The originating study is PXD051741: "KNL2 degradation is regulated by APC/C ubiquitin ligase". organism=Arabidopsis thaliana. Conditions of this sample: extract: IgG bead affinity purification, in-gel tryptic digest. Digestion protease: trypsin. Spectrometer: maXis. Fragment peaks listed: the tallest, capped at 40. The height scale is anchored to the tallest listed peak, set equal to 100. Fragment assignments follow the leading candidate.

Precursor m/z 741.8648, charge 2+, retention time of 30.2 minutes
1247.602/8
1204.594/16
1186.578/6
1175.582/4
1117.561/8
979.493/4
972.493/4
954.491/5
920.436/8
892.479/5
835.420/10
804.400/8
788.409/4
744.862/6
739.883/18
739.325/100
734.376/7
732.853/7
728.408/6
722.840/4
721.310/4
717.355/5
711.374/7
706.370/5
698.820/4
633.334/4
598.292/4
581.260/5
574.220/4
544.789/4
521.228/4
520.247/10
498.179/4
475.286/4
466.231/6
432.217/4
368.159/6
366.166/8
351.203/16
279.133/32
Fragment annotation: 279.133 [y(2) +PY], 366.166 [y(3) +S], 598.292 [b(5)], 711.374 [b(6) +I], 954.491 [b(8) +KD], 1117.561 [b(9) +Y], 1204.594 [b(10) +S], 581.260 [b(5)-NH3], 1186.578 [b(10)-H2O], 732.853 [precursor-H2O(2+)]
Matches:
1. QRPSEIKDYSPY (90%)
Chemical formula: C66H99N17O22; Intensity explained: 26%; Bond coverage: 5 of 11; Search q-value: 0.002; Taxon: Homo sapiens; Precursor neutral mass: 1481.715 Da; Termini: one end was not made by the enzyme; Order taken from the database: Q1-E5, K7-D8, P11-Y12